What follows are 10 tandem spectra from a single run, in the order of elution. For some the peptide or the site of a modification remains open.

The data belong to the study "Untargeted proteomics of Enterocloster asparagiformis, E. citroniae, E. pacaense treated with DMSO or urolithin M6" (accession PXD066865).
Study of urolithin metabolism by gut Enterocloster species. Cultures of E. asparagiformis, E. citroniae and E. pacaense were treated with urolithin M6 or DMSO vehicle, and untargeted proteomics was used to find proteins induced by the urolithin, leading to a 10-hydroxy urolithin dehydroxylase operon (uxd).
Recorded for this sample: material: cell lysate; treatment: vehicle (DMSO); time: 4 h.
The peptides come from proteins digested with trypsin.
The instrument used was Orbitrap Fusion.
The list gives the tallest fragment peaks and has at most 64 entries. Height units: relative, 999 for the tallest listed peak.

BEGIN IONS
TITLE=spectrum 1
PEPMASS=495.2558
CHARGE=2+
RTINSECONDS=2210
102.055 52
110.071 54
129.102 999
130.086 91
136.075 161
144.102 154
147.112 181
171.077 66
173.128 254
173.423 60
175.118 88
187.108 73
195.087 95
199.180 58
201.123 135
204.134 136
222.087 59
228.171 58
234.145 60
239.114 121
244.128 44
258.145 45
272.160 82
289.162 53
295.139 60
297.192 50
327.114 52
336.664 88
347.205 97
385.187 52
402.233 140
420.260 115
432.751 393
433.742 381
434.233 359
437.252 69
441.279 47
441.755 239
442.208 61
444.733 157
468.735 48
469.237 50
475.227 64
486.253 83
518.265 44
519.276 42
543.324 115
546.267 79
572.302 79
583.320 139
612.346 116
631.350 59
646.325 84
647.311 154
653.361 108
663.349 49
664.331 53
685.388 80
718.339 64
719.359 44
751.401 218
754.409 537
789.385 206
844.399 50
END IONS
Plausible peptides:
- SIAATAAN[Deamidated]GGR 80%
Observed mass: 988.497 Da
What each peak is:
- 173.128: a2
- 175.118: y1
- 201.123: b2
- 272.160: b3
- 289.162: y3
- 475.227: y5
- 486.253: precursor-H2O^2
- 546.267: y6
- 647.311: y7
- 789.385: y9

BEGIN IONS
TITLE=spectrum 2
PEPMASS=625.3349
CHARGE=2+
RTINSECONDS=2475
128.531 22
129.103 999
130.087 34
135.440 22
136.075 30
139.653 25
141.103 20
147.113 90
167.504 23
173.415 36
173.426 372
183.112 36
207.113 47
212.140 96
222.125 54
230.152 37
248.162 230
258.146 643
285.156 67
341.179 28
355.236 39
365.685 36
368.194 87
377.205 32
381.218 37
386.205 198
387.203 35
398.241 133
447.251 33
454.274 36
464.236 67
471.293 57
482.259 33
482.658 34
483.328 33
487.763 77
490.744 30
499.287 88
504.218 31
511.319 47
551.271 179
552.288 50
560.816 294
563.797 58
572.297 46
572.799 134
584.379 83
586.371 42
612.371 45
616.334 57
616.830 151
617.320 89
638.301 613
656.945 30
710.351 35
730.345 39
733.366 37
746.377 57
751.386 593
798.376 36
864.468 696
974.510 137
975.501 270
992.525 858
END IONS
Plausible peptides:
- AK[Carboxymethyl]QLISSSETK 50%
Observed mass: 1248.655 Da
What each peak is:
- 129.103: y1-H2O
- 130.087: y1-NH3
- 147.113: y1
- 230.152: a2
- 248.162: y2
- 258.146: b2
- 355.236: internal QLI
- 368.194: b3-H2O
- 377.205: y3
- 386.205: b3
- 464.236: y4
- 471.293: a4
- 482.259: b4-NH3
- 487.763: y9-H2O^2
- 499.287: b4
- 551.271: y5
- 552.288: b10^2
- 584.379: a5
- 612.371: b5
- 616.334: precursor-H2O^2
- 616.830: precursor-NH3^2
- 638.301: y6
- 733.366: y7-H2O
- 751.386: y7
- 864.468: y8
- 974.510: y9-H2O
- 975.501: y9-NH3
- 992.525: y9

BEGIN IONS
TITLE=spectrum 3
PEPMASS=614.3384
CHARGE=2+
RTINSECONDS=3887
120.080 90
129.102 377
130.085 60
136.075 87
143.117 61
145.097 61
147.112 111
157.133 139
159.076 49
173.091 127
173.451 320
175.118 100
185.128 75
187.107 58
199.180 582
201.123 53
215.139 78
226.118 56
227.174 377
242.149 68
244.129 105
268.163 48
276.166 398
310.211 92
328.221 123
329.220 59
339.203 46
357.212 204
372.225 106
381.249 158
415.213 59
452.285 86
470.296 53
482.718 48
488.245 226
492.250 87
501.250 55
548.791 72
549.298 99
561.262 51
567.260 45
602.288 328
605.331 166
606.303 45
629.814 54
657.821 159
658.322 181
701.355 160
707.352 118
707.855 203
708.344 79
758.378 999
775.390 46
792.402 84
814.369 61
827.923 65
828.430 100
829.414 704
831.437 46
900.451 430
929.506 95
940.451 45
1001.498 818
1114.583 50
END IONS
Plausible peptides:
- ILTAAGVNPDTR 75%
Observed mass: 1226.662 Da
What each peak is:
- 145.097: internal TA-CO
- 173.091: internal TA
- 175.118: y1
- 199.180: a2
- 215.139: internal LT
- 226.118: internal TAA-H2O
- 227.174: b2
- 244.129: internal TAA
- 276.166: y2
- 310.211: b3-H2O
- 328.221: b3
- 357.212: internal LTAA
- 381.249: b4-H2O
- 415.213: y8^2
- 452.285: b5-H2O
- 470.296: b5
- 488.245: y4
- 492.250: y10-H2O^2
- 501.250: y10^2
- 548.791: y11-H2O^2
- 602.288: y5
- 605.331: precursor-H2O^2
- 701.355: y6
- 758.378: y7
- 829.414: y8
- 900.451: y9
- 1001.498: y10
- 1114.583: y11

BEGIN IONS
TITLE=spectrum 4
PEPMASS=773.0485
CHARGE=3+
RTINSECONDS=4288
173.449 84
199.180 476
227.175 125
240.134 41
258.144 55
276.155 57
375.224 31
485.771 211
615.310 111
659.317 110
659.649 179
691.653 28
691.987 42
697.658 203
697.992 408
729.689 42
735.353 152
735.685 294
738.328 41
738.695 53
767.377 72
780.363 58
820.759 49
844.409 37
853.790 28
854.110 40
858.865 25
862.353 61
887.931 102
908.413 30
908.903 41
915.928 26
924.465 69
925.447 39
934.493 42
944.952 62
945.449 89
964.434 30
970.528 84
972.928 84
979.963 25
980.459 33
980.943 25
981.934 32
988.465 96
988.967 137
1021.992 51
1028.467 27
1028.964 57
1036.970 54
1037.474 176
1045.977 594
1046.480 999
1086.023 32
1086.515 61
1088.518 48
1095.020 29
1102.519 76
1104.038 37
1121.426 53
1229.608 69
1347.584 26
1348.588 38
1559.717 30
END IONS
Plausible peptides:
- IIN[Deamidated]SNSKNTDGSDYRYLVEK 60%
- IINSN[Deamidated]SKNTDGSDYRYLVEK 40%
The fragments leave the site open.
Observed mass: 2316.124 Da
What each peak is (best match):
- 199.180: a2
- 227.175: b2
- 258.144: y2-H2O
- 276.155: y2
- 375.224: y3
- 485.771: y7^2
- 615.310: y10^2
- 659.317: y17^3
- 659.649: y17^3 13C
- 697.658: y18^3
- 697.992: y18^3 13C
- 735.353: y19^3
- 735.685: y19^3 13C
- 767.377: precursor-NH3^3
- 780.363: y13^2
- 844.409: y14^2
- 887.931: y15^2
- 944.952: y16^2
- 945.449: y16^2 13C
- 970.528: y7
- 979.963: y17-NH3^2
- 980.459: y17-NH3^2 13C
- 988.465: y17^2
- 988.967: y17^2 13C
- 1036.970: y18-H2O^2
- 1037.474: y18-NH3^2
- 1045.977: y18^2
- 1046.480: y18^2 13C
- 1086.023: b19^2
- 1086.515: b19^2 13C
- 1088.518: b10
- 1102.519: y19^2
- 1229.608: y10
- 1347.584: b13
- 1348.588: b13 13C
- 1559.717: y13

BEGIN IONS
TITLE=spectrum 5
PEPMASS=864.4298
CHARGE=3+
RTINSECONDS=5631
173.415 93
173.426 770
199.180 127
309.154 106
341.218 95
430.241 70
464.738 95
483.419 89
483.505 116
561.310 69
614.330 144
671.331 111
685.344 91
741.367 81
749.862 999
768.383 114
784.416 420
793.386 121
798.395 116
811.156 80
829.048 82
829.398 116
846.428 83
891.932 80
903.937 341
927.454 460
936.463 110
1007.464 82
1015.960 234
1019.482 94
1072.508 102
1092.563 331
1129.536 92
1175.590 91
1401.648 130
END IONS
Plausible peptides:
- DKVQAELPPNPPEFTPSEPVGEGR via the M+1 peak 90%
Formula: C114H176N30O39 | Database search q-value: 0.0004 | Observed mass: 2590.268 Da (M+1 peak)
What each peak is:
- 309.154: internal PPN
- 614.330: y6
- 671.331: b6
- 749.862: y14^2
- 784.416: b7
- 903.937: y17^2
- 927.454: y9
- 1092.563: b10
- 1175.590: y11
- 1401.648: y13

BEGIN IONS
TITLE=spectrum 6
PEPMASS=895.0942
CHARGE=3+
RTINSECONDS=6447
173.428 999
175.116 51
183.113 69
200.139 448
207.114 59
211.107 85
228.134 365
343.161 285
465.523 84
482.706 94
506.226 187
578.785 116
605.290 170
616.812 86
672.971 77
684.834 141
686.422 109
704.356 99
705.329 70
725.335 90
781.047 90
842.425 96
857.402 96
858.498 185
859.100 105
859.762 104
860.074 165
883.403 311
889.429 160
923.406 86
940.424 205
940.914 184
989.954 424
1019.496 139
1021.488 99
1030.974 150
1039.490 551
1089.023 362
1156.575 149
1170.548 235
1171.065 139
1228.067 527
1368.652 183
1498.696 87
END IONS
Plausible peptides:
- NLDYVVVNHMEPDHC[+58.0055]ATLGEIVR via the M+1 peak 90%
Observed mass: 2682.261 Da (M+1 peak)
What each peak is:
- 175.116: y1
- 200.139: a2
- 211.107: b2-NH3
- 228.134: b2
- 343.161: b3
- 506.226: b4
- 578.785: y10^2
- 605.290: b5
- 684.834: y12^2
- 686.422: y6
- 704.356: b6
- 858.498: y8
- 883.403: y15^2
- 940.424: y16^2
- 989.954: y17^2
- 1030.974: y18-NH3^2
- 1039.490: y18^2
- 1089.023: y19^2
- 1156.575: y10
- 1170.548: y20^2
- 1228.067: y21^2
- 1368.652: y12

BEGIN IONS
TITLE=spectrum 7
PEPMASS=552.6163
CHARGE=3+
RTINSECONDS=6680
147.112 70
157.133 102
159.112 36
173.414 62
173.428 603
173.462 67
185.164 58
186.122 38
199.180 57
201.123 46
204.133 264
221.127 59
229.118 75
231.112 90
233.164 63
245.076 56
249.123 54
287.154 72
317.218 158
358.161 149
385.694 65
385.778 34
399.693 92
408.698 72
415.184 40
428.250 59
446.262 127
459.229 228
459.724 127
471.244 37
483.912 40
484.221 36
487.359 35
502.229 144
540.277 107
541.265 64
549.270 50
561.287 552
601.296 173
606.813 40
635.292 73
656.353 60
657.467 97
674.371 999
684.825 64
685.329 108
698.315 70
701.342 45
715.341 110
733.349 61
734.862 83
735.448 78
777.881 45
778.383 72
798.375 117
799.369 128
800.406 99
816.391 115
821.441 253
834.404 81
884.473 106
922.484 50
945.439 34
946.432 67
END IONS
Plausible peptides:
- EFKDVNTFIDEIGK via the M+1 peak 99%
Formula: C75H115N17O25 | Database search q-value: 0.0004 | Observed mass: 1654.827 Da (M+1 peak)
What each peak is:
- 147.112: y1
- 159.112: y3^2
- 186.122: y2-H2O
- 201.123: internal ID-CO
- 204.133: y2
- 229.118: internal ID
- 245.076: internal DE
- 249.123: a2
- 317.218: y3
- 358.161: internal IDE
- 408.698: b7-H2O^2
- 415.184: internal DEIG
- 428.250: y4-H2O
- 446.262: y4
- 471.244: internal IDEI
- 502.229: b4-H2O
- 561.287: y5
- 601.296: b5-H2O
- 656.353: y6-H2O
- 674.371: y6
- 715.341: b6-H2O
- 733.349: b6
- 816.391: b7-H2O
- 821.441: y7
- 834.404: b7
- 922.484: y8

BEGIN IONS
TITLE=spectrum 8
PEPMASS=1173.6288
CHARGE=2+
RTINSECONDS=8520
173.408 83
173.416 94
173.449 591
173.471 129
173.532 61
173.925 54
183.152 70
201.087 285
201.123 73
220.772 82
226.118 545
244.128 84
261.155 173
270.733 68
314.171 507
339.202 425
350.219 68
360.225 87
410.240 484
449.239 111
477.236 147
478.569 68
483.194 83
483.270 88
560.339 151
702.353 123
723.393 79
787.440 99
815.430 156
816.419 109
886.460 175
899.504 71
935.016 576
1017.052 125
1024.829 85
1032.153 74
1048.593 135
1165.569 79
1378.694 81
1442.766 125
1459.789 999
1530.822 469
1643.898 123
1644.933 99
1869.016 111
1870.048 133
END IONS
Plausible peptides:
- AELYPQIAPNTVNNFISLVNK via the M+1 peak 99%
Formula: C107H169N27O32 | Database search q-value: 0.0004 | Observed mass: 2345.243 Da (M+1 peak)
What each peak is:
- 201.087: b2
- 201.123: internal TV
- 226.118: internal PQ
- 244.128: y2-NH3
- 261.155: y2
- 314.171: b3
- 339.202: internal PQI
- 360.225: y3
- 410.240: internal PQIA
- 449.239: a4
- 477.236: b4
- 560.339: y5
- 702.353: b6
- 787.440: a7
- 815.430: b7
- 886.460: b8
- 935.016: y17^2
- 1048.593: y9
- 1442.766: y13-NH3
- 1459.789: y13
- 1530.822: y14
- 1643.898: y15
- 1869.016: y17

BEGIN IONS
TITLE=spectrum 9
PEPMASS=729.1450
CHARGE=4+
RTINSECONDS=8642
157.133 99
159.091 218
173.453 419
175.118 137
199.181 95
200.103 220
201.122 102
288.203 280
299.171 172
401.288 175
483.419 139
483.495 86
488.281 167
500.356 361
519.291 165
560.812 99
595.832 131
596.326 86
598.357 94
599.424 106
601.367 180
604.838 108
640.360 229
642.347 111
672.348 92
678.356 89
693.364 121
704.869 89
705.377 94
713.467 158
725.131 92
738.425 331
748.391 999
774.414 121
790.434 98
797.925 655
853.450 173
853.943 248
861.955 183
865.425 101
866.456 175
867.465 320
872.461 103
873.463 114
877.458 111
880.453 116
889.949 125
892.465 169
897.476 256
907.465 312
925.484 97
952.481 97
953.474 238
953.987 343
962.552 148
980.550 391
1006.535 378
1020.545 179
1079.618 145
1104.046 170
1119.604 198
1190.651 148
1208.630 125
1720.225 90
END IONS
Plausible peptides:
- VAQFFGKEVLAQVSEAEVLEHIAEIR via the M+1 peak 99%
Formula: C132H210N34O40 | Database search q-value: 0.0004 | Observed mass: 2912.551 Da (M+1 peak)
What each peak is:
- 175.118: y1
- 200.103: internal AQ
- 288.203: y2
- 299.171: b3
- 488.281: y4
- 595.832: b11^2
- 596.326: y10-NH3^2
- 601.367: y5
- 604.838: y10^2
- 704.869: y12^2
- 705.377: y12^2 13C
- 738.425: y6
- 748.391: y13^2
- 797.925: y14^2
- 861.955: y15^2
- 867.465: y7
- 897.476: y16^2
- 907.465: b8
- 980.550: y8
- 1006.535: b9
- 1079.618: y9
- 1190.651: b11

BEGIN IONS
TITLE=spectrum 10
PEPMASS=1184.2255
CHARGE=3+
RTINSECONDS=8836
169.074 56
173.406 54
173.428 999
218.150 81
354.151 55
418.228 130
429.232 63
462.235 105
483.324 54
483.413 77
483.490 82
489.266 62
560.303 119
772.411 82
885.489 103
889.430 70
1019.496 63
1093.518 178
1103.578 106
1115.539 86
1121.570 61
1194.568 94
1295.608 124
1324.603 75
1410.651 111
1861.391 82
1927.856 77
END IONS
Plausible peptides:
- IDSLLTEIYSGEPQETYSLDTTGFEEAAAAEAK via the M+1 peak 90%
Formula: C155H237N35O60 | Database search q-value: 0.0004 | Observed mass: 3549.655 Da (M+1 peak)
What each peak is:
- 218.150: y2
- 418.228: y4
- 429.232: b4
- 489.266: y5
- 560.303: y6
- 772.411: b7
- 885.489: b8
- 889.430: y9
- 1093.518: y11
- 1194.568: y12
- 1295.608: y13
- 1324.603: y25-NH3^2
- 1410.651: y14